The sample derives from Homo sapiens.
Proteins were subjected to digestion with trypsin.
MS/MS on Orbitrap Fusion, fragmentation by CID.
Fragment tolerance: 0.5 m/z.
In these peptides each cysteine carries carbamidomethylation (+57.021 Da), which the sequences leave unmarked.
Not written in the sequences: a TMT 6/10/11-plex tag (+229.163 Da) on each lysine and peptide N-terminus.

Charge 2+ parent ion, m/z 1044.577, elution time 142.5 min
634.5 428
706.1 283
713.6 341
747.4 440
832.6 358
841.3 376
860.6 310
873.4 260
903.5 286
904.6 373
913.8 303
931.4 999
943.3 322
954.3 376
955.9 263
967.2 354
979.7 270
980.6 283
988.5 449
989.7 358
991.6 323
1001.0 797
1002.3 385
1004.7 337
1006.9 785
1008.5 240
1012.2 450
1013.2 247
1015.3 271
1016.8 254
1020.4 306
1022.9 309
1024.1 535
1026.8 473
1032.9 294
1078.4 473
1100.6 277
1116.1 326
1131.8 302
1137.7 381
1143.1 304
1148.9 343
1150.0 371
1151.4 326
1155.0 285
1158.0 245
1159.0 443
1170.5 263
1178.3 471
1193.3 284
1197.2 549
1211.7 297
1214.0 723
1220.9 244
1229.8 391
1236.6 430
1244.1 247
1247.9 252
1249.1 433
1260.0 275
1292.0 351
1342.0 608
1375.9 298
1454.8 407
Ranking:
* FAADLLQCVQLTVQPR (confidence 90%)
Mods: only the fixed ones
Elemental formula: C90[13C]4H155N24[15N]O26S
Cleavages seen: 6 of 15
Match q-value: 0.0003
From protein: Plexin-A1 (PLXNA1, Q9UIW2)
Location: 556-571
Taxon: Homo sapiens
Residues the ladder does not order: F1-D4, C8-V9, L11-R16
Fragment assignments: 634.5 b4+, 713.6 y6+, 747.4 b5+, 841.3 y7+, 860.6 b6+, 988.5 b7+, 989.7 b7+ 13C, 1100.6 y9+, 1247.9 b9+, 1375.9 b10+, 1454.8 y12+